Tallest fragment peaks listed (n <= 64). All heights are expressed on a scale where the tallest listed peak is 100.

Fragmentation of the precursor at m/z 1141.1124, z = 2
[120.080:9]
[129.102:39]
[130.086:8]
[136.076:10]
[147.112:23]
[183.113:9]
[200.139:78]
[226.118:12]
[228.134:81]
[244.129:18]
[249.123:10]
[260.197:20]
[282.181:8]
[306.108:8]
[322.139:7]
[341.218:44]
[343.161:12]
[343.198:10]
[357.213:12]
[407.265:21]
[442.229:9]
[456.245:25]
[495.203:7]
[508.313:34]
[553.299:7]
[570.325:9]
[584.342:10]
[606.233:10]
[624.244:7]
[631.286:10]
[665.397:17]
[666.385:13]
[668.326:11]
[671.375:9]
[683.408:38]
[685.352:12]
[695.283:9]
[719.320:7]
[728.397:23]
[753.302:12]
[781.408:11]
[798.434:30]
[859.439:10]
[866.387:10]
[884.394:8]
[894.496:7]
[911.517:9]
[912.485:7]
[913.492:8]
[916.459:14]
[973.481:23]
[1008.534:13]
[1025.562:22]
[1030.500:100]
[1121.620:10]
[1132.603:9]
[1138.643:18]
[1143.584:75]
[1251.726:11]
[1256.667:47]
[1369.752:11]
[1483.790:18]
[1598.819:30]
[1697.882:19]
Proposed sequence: NLLDKVDNLIIGGGMGYTFIK
Conf.: 99%
Other candidates: none
Formula: C104H169N25O30S
Error: -3.7 ppm
Explained intensity: 86%
Residues the ladder does not order: N1-L2
Fragment annotation:
120.080 immonium F
129.102 y1-H2O
130.086 y1-NH3
136.076 immonium Y
147.112 y1
200.139 a2
228.134 b2
244.129 internal-DK
249.123 internal-TF
260.197 y2
322.139 internal-GYT
341.218 b3
343.161 internal-DNL
343.198 internal-DKV
357.213 internal-LDK
407.265 y3
442.229 internal-VDNL
456.245 b4
508.313 y4
584.342 b5
665.397 b6-H2O
666.385 b6-NH3
671.375 y5
683.408 b6
728.397 y6
781.408 b7-NH3
798.434 b7
859.439 y7
912.485 b8
913.492 y17++
916.459 y8
973.481 y9
1008.534 b9-NH3
1025.562 b9
1030.500 y10
1121.620 b10-NH3
1132.603 p-NH3++
1138.643 b10
1143.584 y11
1251.726 b11
1256.667 y12
1369.752 y13
1483.790 y14
1598.819 y15
1697.882 y16

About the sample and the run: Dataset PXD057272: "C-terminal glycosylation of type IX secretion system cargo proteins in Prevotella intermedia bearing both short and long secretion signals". The sample material stems from Prevotella intermedia ATCC 25611 = DSM 20706. Experimental condition: strain: ATCC 25611; medium: brain-heart infusion and tryptic soy broth with hemin, vitamin K and cysteine; time: 24 h growth. Protease used: trypsin. Recorded on Orbitrap Fusion Lumos.